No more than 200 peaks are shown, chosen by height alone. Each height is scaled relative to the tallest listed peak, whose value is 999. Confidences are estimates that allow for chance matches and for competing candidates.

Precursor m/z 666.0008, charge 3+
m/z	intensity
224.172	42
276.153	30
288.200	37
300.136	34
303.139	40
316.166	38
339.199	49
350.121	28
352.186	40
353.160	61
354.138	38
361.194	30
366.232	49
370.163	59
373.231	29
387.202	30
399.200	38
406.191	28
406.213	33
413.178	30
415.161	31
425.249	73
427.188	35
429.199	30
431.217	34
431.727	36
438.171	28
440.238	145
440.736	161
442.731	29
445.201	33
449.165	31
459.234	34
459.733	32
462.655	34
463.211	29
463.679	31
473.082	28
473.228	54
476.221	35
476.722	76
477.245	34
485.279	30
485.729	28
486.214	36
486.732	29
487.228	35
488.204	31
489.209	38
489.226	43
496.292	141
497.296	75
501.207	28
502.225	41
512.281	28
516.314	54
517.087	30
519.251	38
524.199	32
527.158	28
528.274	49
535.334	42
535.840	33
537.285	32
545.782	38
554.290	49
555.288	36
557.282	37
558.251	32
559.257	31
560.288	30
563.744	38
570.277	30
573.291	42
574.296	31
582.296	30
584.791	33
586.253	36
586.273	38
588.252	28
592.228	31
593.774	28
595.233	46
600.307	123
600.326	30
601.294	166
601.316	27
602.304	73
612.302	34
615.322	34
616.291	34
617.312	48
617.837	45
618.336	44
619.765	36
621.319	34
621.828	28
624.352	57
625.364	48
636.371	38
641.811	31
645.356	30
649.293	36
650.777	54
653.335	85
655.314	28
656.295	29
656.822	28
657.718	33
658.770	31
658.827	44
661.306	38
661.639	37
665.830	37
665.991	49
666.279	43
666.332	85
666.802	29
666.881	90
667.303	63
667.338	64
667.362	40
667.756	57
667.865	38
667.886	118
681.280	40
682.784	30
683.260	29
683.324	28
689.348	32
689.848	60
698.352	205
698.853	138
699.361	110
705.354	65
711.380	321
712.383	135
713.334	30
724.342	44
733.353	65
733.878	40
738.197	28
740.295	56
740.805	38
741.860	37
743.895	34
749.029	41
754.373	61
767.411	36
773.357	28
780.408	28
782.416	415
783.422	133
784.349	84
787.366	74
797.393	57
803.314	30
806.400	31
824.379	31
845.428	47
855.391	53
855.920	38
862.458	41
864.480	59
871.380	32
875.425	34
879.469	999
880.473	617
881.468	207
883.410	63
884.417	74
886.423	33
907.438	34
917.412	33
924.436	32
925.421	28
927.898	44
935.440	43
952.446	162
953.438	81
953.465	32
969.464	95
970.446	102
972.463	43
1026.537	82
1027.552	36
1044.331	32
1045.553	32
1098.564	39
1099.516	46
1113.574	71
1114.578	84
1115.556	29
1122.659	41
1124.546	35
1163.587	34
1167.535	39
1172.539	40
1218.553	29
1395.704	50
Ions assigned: 288.200: y2; 431.727: y8-NH3^2; 440.238: y8^2; 440.736: y8^2 iso1; 496.292: y4; 497.296: y4 iso1; 557.282: y10^2; 600.307: b6-H2O; 601.294: b6-NH3; 601.316: b6-H2O iso1; 624.352: y5; 711.380: y6; 712.383: y6 iso1; 724.342: y14-H2O^2; 733.353: y14^2; 754.373: b8-H2O; 782.416: y7; 783.422: y7 iso1; 855.391: y16-NH3^2; 879.469: y8; 880.473: y8 iso1; 952.446: b10-H2O; 970.446: b10; 1026.537: y9; 1099.516: b11-H2O; 1113.574: y10; 1114.578: y10 iso1
Likeliest peptide: VGLNFSPGQ[Ammonia-loss]SFPASQAHLR
Certainty: 65%
Precursor neutral mass: 1994.981 Da

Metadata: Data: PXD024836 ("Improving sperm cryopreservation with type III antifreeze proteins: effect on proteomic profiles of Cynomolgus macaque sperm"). Sample conditions: organism: Macaca fascicularis; material: sperm. The protease here was trypsin. MS used: timsTOF Pro.